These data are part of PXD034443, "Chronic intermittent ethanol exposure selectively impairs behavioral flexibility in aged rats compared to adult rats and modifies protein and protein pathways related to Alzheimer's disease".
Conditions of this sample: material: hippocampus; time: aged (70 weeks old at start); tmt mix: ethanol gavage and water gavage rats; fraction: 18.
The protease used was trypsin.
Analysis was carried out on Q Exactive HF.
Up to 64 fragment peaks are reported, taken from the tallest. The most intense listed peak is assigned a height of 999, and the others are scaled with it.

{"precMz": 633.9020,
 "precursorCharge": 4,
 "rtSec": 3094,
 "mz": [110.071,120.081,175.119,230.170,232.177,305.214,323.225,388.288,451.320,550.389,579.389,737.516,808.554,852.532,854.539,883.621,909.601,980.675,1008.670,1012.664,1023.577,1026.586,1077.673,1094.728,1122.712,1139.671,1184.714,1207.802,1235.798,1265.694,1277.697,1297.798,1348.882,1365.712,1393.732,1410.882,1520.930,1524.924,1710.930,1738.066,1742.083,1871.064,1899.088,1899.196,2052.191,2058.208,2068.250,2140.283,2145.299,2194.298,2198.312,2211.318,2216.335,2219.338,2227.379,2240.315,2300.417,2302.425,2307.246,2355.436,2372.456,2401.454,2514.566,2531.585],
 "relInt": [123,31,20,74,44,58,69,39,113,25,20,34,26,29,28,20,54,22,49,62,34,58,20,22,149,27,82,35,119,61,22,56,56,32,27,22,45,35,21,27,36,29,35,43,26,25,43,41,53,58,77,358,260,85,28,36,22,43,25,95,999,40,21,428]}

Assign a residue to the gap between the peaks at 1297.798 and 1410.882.
Gap: 113.084 | Match: leucine or isoleucine (L/I) | Residue mass: 113.084

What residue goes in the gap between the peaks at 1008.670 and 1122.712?
With a residue mass of 114.043, asparagine (N) matches the gap of 114.042.

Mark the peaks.
- intact tag, 305.21
- y1, 451.32
- b1, 737.52
- b2, 808.55
- y2, 883.62
- b3, 909.60
- a4, 980.68
- b4, 1008.67
- y3, 1012.66
- b5, 1122.71
- y5, 1184.71
- a6, 1207.80
- b6, 1235.80
- y6, 1297.80
- b7, 1348.88
- y7, 1410.88
- b9, 1520.93
- y8, 1524.92

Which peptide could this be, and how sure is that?
[TMTpro]-K[TMTpro]ATVNLLGDEK[TMTpro]K[TMTpro], 0.99

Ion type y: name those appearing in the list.
y1, y2, y3, y5, y6, y7 and y8.

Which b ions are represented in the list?
b1, b2, b3, b4, b5, b6, b7 and b9.

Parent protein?
Receptor expression-enhancing protein 5 (Reep5, B2RZ37), residues 176 to 187 (other genes whose proteins hold it: 1).

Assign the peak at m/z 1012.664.
The peak at m/z 1012.664 belongs to y3, i.e. the last 3 residues (EKK), charge 1+.